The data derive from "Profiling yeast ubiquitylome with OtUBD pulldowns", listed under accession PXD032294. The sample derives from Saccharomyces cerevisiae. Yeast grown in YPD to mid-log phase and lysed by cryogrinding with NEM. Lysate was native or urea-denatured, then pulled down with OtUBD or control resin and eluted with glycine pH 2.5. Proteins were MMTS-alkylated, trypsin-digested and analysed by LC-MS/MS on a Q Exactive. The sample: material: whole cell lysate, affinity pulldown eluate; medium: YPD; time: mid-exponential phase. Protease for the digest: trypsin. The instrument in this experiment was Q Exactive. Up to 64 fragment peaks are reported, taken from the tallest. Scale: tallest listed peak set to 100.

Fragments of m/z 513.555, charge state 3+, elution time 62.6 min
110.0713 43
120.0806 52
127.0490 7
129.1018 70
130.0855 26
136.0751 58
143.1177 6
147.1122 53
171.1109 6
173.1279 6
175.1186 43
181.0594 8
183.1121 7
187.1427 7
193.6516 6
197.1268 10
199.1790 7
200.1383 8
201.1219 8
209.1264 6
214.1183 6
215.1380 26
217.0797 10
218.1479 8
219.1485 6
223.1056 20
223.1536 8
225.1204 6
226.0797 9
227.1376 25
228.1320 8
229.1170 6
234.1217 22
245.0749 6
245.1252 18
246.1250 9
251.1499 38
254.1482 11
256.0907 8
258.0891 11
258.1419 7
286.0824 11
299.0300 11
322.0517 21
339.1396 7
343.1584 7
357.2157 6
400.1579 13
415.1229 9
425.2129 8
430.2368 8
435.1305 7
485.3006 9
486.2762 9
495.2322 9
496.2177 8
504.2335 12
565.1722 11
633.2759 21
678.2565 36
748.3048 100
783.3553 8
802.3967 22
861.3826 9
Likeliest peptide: DKDGC(+45.99)IIDENNEK - firm
Calculated mass: 1537.6389 Da; Intensity explained: 35%; Protein match: tRNA ligase (TRL1, P09880); Residues whose order the peaks leave open: D1-C5, N10-E12
Peak identities:
110.0713 43 ?
120.0806 52 ?
127.0490 7 ?
129.1018 70 y(1)-H2O
130.0855 26 y(1)-NH3
136.0751 58 ?
143.1177 6 ?
147.1122 53 y(1)
171.1109 6 ?
173.1279 6 ?
175.1186 43 ?
181.0594 8 ?
183.1121 7 ?
187.1427 7 ?
193.6516 6 ?
197.1268 10 ?
199.1790 7 ?
200.1383 8 ?
201.1219 8 ?
209.1264 6 ?
214.1183 6 ?
215.1380 26 ?
217.0797 10 ?
218.1479 8 ?
219.1485 6 ?
223.1056 20 ?
223.1536 8 ?
225.1204 6 ?
226.0797 9 ?
227.1376 25 ?
228.1320 8 ?
229.1170 6 ?
234.1217 22 ?
245.0749 6 ?
245.1252 18 ?
246.1250 9 ?
251.1499 38 ?
254.1482 11 ?
256.0907 8 ?
258.0891 11 ?
258.1419 7 y(2)-H2O
286.0824 11 ?
299.0300 11 ?
322.0517 21 int. DGC(+45.99)
339.1396 7 ?
343.1584 7 ?
357.2157 6 ?
400.1579 13 ?
415.1229 9 ?
425.2129 8 ?
430.2368 8 ?
435.1305 7 int. DGC(+45.99)I
485.3006 9 ?
486.2762 9 ?
495.2322 9 ?
496.2177 8 ?
504.2335 12 y(4)
565.1722 11 b(5)
633.2759 21 y(5)
678.2565 36 b(6)
748.3048 100 y(6)
783.3553 8 ?
802.3967 22 ?
861.3826 9 y(7)